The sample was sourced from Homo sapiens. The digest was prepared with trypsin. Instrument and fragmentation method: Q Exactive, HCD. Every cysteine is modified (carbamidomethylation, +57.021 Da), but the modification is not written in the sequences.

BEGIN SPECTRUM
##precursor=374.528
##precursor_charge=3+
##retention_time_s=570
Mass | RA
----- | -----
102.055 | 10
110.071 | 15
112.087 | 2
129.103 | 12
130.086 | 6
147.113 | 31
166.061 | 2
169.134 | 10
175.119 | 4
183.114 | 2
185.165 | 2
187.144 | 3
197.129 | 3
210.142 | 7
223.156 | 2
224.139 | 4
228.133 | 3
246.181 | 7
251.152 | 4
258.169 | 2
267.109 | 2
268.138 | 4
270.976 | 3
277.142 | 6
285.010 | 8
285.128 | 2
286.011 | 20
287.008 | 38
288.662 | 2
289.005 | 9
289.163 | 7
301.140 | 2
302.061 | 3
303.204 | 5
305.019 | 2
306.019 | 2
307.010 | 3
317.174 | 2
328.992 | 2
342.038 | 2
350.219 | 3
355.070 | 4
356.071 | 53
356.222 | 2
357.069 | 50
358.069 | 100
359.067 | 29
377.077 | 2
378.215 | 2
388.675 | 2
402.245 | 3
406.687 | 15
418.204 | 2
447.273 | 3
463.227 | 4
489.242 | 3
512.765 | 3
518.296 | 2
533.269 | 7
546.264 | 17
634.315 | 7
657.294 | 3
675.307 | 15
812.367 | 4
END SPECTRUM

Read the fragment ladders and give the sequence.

The precursor ion (m/z 374.528, charge 3+) has a neutral mass of 1120.562 Da.

y ions, from the C-terminus, starting at water plus a proton (19.018):
y1 175.119: +156.101 = R
y2 289.163: +114.044 = N
y3 418.204: +129.041 = E
y4 489.242: +71.038 = A
y5 546.264: +57.022 = G
y6 675.307: +129.043 = E
y7 812.367: +137.060 = H
Subtract the last y ion from the whole peptide (MH+): 309.20 = an open gap

b ions, from the N-terminus, starting at a proton (1.007):
b2 197.129: +196.122 = possibly P + V (order not shown)
b4 447.273: +250.144 = possibly H + L/I (order not shown)

Given the precursor mass, the b ion at 197.129 and the y ion at 812.367 break bonds that are 113.08 apart: L/I

Sequence with mass gaps: <gap 196.122>LHEGAENR. Any L could be I.

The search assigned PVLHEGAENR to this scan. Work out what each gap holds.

The gap of 196.122 is PV, calculated 196.121.
The whole peptide comes to 1120.563 Da, against 1120.562 measured.

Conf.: 0.99
Fragment annotation: [(102.055, "imm(E)"), (110.071, "imm(H)"), (112.087, "imm(R-NH3)"), (169.134, "a2"), (175.119, "y1"), (197.129, "b2"), (224.139, "b4^2+"), (288.662, "b5^2+"), (289.163, "y2"), (317.174, "b6^2+"), (406.687, "y7^2+"), (418.204, "y3"), (447.273, "b4"), (463.227, "y8^2+"), (489.242, "y4"), (512.765, "y9^2+"), (546.264, "y5"), (657.294, "y6-H2O"), (675.307, "y6"), (812.367, "y7")]